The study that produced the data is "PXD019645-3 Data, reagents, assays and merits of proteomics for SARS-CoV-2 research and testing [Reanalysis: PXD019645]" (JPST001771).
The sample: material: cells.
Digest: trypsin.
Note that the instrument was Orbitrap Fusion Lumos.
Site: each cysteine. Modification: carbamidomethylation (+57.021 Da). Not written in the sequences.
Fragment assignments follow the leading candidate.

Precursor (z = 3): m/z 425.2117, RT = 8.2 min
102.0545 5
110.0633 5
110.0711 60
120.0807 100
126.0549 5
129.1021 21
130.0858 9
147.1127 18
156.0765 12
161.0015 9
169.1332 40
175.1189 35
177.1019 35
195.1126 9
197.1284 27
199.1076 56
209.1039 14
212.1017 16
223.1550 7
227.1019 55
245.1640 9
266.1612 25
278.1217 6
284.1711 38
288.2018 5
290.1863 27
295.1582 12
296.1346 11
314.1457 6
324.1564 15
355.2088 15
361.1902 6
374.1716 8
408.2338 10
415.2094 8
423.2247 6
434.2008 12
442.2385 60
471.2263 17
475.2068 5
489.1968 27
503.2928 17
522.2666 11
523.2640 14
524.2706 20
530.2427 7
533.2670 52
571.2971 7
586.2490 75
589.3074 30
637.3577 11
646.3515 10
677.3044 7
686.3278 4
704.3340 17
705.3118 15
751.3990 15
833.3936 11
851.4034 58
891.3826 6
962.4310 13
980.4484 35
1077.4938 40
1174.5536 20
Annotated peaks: [(147.1127, "y1"), (284.1711, "y2"), (355.2088, "y3"), (442.2385, "y4"), (589.3074, "y5"), (295.1582, "y5^2+"), (704.3340, "y6"), (851.4034, "y7"), (980.4484, "y8"), (1077.4938, "y9"), (1174.5536, "y10"), (197.1284, "b2"), (423.2247, "b4"), (129.1021, "y1-H2O"), (130.0858, "y1-NH3"), (266.1612, "y2-H2O"), (571.2971, "y5-H2O"), (686.3278, "y6-H2O"), (833.3936, "y7-H2O"), (962.4310, "y8-H2O"), (530.2427, "y9-H2O^2+"), (169.1332, "a2"), (195.1126, "internal PP"), (199.1076, "internal PE-CO"), (209.1039, "internal AH"), (227.1019, "internal PE"), (296.1346, "internal SAH"), (324.1564, "internal PPE"), (374.1716, "internal PEF"), (471.2263, "internal PPEF"), (489.1968, "internal PEFD"), (586.2490, "internal PPEFD"), (102.0545, "imm(E)"), (110.0711, "imm(H)"), (120.0807, "imm(F)")]
Proposed sequence: VPPEFDFSAHK
How sure: 99%
Elemental formula: C60H84N14O17; Precursor error: -0.5 ppm; Share of listed intensity explained: 71%; Backbone bonds with an ion: 10 of 10; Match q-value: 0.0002; Observed mass: 1272.613 Da; Order not shown by the fragments: none